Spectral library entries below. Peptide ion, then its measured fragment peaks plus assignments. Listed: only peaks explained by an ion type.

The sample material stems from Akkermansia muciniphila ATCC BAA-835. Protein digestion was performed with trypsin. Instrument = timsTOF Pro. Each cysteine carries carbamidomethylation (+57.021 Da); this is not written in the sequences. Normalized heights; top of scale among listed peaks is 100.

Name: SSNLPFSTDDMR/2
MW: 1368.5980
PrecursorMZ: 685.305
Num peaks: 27
261.120 1 a3
271.103 3 b3-H2O
289.115 19 b3
306.159 4 y2
315.164 1 internal SNL
374.201 16 a4
384.185 2 b4-H2O
385.165 2 b4-NH3
402.197 26 b4
404.153 1 y3-NH3
421.185 3 y3
471.254 1 a5
499.251 3 b5
536.211 3 y4
629.290 1 b6-NH3
637.260 4 y5
663.256 4 internal PFSTDD
676.300 2 precursor-H2O^2
676.791 2 precursor-NH3^2
724.289 17 y6
733.341 2 b7
871.356 12 y7
950.391 5 y8-H2O
968.411 100 y8
1081.492 9 y9
1195.535 2 y10
1369.601 7 precursor
Conf.: 99%

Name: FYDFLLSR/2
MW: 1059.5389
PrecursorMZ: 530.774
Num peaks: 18
235.107 1 internal DF-CO
245.125 1 y2-NH3
262.149 2 y2
263.101 2 internal DF
283.143 16 a2
311.137 5 b2
375.235 11 y3
376.184 3 internal DFL
426.164 14 b3
471.289 1 y4-NH3
488.317 20 y4
489.268 1 internal DFLL
521.765 1 precursor-H2O^2
539.245 2 internal YDFL
635.383 36 y5
732.394 5 y6-H2O
750.410 100 y6
913.474 22 y7
Conf.: 99%

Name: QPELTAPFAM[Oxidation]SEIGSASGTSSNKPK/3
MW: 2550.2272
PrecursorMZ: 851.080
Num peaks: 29
338.131 23 b3-NH3
364.114 7 internal M[Oxidation]SE
450.232 3 b4-H2O
451.217 15 b4-NH3
463.199 6 internal PFAM[Oxidation]
552.265 27 b5-NH3
560.780 12 y12^2
573.332 4 y5
640.320 21 b6
679.271 3 internal PFAM[Oxidation]SE
798.886 6 y16^2
818.435 17 y8
834.384 8 y17^2
866.435 4 b8-H2O
905.461 17 y9
937.485 5 b9-H2O
955.488 6 b9
976.505 8 y10
1042.501 9 y21^2
1085.510 11 b10-NH3
1120.551 21 y12
1163.559 5 y23^2
1171.551 14 b11-H2O
1414.668 8 b13-NH3
1470.683 10 b14-H2O
1911.909 100 y19
1982.952 29 y20
2197.072 6 y22
2551.220 56 precursor
Conf.: 99%

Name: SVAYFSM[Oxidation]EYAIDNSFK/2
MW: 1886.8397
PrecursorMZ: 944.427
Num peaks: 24
381.212 9 y3
393.213 24 a4
421.207 63 b4
495.258 3 y4
540.281 12 a5
550.264 20 b5-H2O
568.272 23 b5
610.280 33 y5
637.295 12 b6-H2O
651.786 4 y11-H2O^2
655.306 4 b6
723.369 31 y6
725.321 4 y12-H2O^2
794.403 29 y7
913.366 3 b8-H2O
931.383 12 b8
957.464 11 y8
1086.501 11 y9
1094.448 3 b9
1320.570 9 y11
1467.636 15 y12
1630.701 35 y13
1701.736 50 y14
1887.848 100 precursor
Conf.: 99%

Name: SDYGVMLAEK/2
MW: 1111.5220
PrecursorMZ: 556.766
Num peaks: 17
258.144 8 y2-H2O
276.157 7 y2
329.179 4 y3-H2O
347.194 22 y3
348.118 7 b3-H2O
366.130 5 b3
405.139 8 b4-H2O
423.149 28 b4
445.213 5 internal MLAE
446.731 4 y8-H2O^2
460.274 15 y4
547.766 5 precursor-H2O^2
548.247 11 precursor-NH3^2
591.313 76 y5
690.382 29 y6
747.405 100 y7
910.472 34 y8
Conf.: 99%